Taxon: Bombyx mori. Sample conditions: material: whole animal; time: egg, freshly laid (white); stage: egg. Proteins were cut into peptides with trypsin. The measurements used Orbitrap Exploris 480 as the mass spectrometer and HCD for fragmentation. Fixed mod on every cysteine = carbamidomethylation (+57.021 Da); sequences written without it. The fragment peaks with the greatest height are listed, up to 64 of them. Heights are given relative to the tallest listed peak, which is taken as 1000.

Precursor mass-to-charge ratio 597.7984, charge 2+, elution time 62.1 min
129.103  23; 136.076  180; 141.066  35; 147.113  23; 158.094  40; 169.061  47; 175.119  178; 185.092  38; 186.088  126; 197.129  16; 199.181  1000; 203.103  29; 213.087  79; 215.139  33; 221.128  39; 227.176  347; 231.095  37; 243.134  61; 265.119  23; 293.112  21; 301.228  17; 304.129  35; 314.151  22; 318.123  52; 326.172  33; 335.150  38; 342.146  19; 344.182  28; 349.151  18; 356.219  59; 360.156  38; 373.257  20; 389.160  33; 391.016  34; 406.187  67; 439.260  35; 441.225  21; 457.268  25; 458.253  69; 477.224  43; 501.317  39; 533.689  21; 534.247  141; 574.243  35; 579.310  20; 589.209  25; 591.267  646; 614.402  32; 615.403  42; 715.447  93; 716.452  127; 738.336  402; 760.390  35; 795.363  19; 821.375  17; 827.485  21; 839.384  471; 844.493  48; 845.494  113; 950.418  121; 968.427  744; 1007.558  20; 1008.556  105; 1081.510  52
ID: LIETFGGAACR, 99%
PTMs: only the fixed ones | Molecular formula: C51H83N15O16S | Theoretical neutral mass: 1193.5863 Da | Precursor mass error: -3.4 ppm | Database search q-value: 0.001 | Protein match: Egg-specific protein (693022, Q17219) | Position in protein: 396-406 | Stretches of unproven order: none
Interpreted peaks: 158.094 y1-NH3, 175.119 y1, 186.088 int(GGA), 199.181 a2, 215.139 int(IE-CO), 227.176 b2, 243.134 int(IE), 318.123 y2-NH3, 326.172 int(IET-H2O), 335.150 y2, 344.182 int(IET), 356.219 b3, 389.160 y3-NH3, 406.187 y3, 439.260 b4-H2O, 457.268 b4, 477.224 y4, 534.247 y5, 574.243 y6-NH3, 591.267 y6, 738.336 y7, 821.375 y8-H2O, 839.384 y8, 950.418 y9-H2O, 968.427 y9, 1081.510 y10